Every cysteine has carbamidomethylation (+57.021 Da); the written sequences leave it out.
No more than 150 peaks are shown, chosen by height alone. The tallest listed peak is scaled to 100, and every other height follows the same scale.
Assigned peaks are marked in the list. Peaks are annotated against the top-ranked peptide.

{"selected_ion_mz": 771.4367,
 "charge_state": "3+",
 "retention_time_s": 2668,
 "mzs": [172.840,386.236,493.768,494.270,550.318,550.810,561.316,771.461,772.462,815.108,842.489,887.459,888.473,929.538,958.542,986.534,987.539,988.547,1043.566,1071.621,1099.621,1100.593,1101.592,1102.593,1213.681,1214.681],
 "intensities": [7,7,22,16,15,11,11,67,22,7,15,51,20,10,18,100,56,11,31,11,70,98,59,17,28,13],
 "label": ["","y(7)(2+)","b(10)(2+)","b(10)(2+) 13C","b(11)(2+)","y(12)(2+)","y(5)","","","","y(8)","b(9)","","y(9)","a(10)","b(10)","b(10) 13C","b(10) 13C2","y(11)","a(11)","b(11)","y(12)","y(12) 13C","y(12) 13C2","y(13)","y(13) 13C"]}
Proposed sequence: RPVLYSGGGVILGGGSAPLTELAK, 0.90
Mods: none
Calculated monoisotopic mass: 2311.2900 Da
Share of listed intensity explained: 84%
Cleavages seen: 9 of 23
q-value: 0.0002
Neutral mass: 2311.288 Da
Order not shown by the fragments: R1-G9, P18-L19, T20-K24

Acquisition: For digestion, trypsin was used. These are HCD spectra acquired on Orbitrap Exploris 480.